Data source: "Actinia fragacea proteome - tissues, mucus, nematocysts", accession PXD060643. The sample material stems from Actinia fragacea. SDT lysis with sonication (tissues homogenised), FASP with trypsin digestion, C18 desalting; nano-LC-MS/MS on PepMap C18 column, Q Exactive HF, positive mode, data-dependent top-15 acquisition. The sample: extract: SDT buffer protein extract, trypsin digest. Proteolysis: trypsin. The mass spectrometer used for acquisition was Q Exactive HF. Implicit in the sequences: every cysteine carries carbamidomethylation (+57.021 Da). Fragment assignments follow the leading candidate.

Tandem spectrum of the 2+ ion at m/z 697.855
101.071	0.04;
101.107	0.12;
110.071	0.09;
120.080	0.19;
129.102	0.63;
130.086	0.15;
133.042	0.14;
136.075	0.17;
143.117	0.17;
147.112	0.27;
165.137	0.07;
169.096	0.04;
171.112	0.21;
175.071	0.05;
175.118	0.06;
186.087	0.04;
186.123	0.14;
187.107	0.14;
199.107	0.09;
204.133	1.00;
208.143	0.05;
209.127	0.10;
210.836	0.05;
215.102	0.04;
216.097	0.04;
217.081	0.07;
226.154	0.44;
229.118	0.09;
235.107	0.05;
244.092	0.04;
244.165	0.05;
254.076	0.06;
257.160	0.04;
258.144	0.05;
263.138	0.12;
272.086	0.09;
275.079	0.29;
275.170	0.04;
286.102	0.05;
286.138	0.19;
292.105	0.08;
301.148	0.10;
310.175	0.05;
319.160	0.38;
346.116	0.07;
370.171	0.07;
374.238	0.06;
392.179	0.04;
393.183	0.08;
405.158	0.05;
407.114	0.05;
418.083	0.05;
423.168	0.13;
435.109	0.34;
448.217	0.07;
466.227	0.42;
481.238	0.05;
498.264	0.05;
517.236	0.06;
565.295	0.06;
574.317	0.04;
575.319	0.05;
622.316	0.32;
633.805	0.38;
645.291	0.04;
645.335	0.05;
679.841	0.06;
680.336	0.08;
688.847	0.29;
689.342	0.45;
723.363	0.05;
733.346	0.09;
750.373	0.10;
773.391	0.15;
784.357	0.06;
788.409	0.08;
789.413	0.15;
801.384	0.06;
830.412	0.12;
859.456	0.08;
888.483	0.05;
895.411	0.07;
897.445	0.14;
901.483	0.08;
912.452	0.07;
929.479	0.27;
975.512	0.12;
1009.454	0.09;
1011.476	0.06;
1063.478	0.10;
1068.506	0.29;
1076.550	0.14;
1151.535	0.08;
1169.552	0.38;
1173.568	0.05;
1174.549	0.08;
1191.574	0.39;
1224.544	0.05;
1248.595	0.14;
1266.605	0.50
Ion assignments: none
What it could be: no reliable match